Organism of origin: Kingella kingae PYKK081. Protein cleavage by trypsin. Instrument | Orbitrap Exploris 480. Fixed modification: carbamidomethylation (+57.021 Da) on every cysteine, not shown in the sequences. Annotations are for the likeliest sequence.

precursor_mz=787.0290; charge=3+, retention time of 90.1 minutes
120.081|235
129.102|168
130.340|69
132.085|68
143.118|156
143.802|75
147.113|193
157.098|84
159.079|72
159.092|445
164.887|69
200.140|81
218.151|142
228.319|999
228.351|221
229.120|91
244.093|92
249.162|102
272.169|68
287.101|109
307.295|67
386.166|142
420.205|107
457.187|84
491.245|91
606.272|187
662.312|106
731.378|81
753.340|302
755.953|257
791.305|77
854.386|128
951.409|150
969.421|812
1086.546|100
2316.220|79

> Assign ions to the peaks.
[(147.11, "y1 +K"), (218.15, "y2 +A"), (420.21, "y4 +SD"), (491.25, "y5 +A"), (606.27, "y6 +D"), (753.34, "y7 +F"), (854.39, "y8 +T"), (969.42, "y9 +D"), (157.10, "b2 +VG"), (386.17, "b4 +ND"), (662.31, "b6 +IY"), (200.14, "y2-H2O"), (951.41, "y9-H2O"), (129.10, "a2"), (229.12, "DI internal"), (287.10, "GND internal"), (120.08, "immonium F"), (159.09, "immonium W")]

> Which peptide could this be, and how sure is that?
VGNDIYIWDGSGIDTFDASDAK [99%]